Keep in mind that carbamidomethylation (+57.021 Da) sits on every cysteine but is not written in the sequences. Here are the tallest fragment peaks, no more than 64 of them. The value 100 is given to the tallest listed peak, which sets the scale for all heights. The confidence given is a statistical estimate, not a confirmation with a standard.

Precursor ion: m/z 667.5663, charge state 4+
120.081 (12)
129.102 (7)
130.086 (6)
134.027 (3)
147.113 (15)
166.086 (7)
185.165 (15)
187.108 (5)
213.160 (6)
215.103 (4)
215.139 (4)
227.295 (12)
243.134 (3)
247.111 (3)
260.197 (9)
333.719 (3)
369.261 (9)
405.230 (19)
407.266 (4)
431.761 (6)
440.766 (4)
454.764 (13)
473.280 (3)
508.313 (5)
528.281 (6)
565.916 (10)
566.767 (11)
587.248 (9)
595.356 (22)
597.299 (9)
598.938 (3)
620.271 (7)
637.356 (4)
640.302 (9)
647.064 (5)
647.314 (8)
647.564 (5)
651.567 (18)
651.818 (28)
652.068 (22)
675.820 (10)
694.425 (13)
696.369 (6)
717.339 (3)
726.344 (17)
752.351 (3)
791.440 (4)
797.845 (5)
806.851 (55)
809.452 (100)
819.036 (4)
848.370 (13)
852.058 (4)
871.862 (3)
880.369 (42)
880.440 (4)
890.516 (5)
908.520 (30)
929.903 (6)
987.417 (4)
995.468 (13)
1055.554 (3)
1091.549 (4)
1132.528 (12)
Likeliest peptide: unidentified

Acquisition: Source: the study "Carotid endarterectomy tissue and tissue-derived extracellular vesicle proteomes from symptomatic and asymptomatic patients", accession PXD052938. Sampled organism(s): Homo sapiens. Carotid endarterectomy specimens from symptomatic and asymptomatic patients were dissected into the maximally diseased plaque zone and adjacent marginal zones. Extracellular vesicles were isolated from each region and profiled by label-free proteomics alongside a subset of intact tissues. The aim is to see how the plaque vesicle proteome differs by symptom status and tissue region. Protease used: trypsin. The fragmentation method was HCD, and the measurements were made on Orbitrap Exploris 480.